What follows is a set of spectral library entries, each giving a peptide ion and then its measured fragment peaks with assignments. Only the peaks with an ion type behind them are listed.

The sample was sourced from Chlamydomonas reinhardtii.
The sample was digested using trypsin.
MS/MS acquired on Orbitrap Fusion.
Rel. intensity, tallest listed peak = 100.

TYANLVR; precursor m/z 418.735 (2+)
{572.3510, 100} <y5>
{237.1231, 96} <a2>
{136.0757, 21} <imm(Y)>
{175.1188, 19} <y1>
{501.3149, 19} <y4>
{735.4142, 11} <y6>
{265.1180, 11} <b2>
{299.1712, 8} <internal ANL>
{387.2712, 8} <y3>
{274.1870, 6} <y2>
{186.0873, 5} <internal AN>
{235.1073, 3} <internal YA>
{257.1599, 3} <y2-NH3>
Confidence in the match: 0.99

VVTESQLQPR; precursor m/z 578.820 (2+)
{958.4938, 100} <y8>
{171.1491, 55} <a2>
{728.4053, 42} <y6>
{272.1718, 40} <y2>
{199.1438, 24} <b2>
{857.4487, 21} <y7>
{513.3144, 17} <y4>
{569.8153, 16} <precursor-H2O++>
{641.3722, 11} <y5>
{1057.5665, 9} <y9>
{400.2299, 9} <y3>
{175.1187, 9} <y1>
Confidence in the match: 0.99

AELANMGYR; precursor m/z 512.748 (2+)
{824.4085, 100} <y7>
{711.3245, 99} <y6>
{201.0870, 71} <b2>
{173.0921, 61} <a2>
{640.2864, 52} <y5>
{526.2444, 37} <y4>
{395.2035, 25} <y3>
{314.1704, 22} <b3>
{175.1188, 21} <y1>
{623.2620, 12} <y5-NH3>
{694.2989, 9} <y6-NH3>
{338.1809, 9} <y2>
Confidence in the match: 0.99